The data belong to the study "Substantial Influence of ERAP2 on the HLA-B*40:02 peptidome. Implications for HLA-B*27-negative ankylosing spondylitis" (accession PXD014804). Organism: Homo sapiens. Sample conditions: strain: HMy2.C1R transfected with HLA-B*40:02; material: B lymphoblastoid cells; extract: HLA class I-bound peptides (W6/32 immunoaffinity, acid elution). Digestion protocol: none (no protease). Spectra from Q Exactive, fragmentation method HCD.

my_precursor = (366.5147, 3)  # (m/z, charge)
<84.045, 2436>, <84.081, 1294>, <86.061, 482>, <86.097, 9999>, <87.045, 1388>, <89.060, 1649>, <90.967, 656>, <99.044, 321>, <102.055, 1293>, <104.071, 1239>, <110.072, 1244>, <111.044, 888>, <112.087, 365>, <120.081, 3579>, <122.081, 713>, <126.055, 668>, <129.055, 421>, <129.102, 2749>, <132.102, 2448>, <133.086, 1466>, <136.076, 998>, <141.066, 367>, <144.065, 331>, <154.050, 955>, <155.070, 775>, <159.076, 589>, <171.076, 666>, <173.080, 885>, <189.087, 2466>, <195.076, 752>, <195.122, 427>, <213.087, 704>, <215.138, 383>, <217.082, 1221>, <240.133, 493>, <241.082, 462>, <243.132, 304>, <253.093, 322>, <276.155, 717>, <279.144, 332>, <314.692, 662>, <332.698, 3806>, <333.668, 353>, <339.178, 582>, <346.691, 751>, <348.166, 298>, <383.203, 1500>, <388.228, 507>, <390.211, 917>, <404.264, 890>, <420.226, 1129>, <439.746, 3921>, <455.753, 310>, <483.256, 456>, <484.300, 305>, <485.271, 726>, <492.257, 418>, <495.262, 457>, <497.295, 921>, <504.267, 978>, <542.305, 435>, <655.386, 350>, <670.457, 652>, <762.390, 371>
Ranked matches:
1) EEFRM(ox)EKL - 98%
PTMs: oxidation on M5
Elemental formula: C47H76N12O16S
Calculated mass: 1096.5223 Da
Bond coverage: 4 of 7
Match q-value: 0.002
Precursor neutral mass: 1096.522 Da
Order not fixed by the main ion series: R4-M5, E6-K7
Fragment matches:
immonium L/I: 86.097
immonium F: 120.081
y1: 132.102
immonium E-H2O: 84.045
immonium K-NH3: 84.081
a1: 102.055
y6++: 420.226
y5++: 346.691
y5-CH4SO++: 314.692
y6-CH4SO++: 388.228
b2-H2O: 241.082
y3++: 195.122
immonium R-NH3: 112.087